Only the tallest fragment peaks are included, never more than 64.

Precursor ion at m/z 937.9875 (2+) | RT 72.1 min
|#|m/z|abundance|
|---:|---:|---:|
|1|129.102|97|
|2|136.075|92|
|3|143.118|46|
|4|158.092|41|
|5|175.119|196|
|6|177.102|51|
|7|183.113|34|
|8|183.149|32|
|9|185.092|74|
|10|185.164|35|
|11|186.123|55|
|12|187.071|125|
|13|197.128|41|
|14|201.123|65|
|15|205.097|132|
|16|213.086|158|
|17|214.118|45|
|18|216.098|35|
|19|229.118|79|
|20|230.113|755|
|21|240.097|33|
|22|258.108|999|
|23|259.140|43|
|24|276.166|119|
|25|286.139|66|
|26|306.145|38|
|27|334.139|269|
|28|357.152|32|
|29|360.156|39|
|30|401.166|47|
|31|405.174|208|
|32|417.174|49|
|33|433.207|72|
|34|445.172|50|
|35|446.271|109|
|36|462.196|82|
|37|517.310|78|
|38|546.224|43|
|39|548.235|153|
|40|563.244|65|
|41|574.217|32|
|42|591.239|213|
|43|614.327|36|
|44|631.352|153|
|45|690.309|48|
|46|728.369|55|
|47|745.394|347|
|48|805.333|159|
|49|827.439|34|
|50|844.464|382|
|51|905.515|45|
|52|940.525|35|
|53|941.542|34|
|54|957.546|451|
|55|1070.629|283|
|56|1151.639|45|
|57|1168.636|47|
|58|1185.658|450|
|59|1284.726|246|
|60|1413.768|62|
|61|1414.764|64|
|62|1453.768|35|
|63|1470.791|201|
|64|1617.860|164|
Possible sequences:
* [Carbamidomethyl]-AEFGEVDILVNNAGITR: moderate, 70%
Marked peaks: 258.108 (b2) | 230.113 (a2) | 957.546 (y9) | 1185.658 (y11) | 844.464 (y8) | 745.394 (y7) | 1070.629 (y10) | 334.139 (internal EFG) | 1284.726 (y12) | 591.239 (b5) | 405.174 (b3) | 1470.791 (y14) | 175.119 (y1) | 1617.860 (y15) | 805.333 (b7) | 631.352 (y6) | 205.097 (internal FG) | 187.071 (internal GE) | 276.166 (y2) | 446.271 (y4) | 462.196 (b4) | 229.118 (internal EV) | 517.310 (y5) | 433.207 (internal FGEV) | 286.139 (internal GEV) | 563.244 (a5) | 201.123 (internal EV-CO) | 1414.764 (y13 13C) | 1413.768 (y13) | 186.123 (internal VN-CO) | 728.369 (y7-NH3) | 177.102 (internal FG-CO) | 690.309 (b6) | 401.166 (internal GEVD) | 1168.636 (y11-NH3) | 214.118 (internal VN) | 259.140 (y2-NH3) | 158.092 (y1-NH3) | 614.327 (y6-NH3) | 940.525 (y9-NH3) | 1453.768 (y14-NH3) | 827.439 (y8-NH3) | 240.097 (b2-H2O) | 357.152 (internal NNAG)

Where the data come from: The specimen is from Escherichia coli. For digestion, trypsin was used. These are HCD spectra acquired on Q Exactive.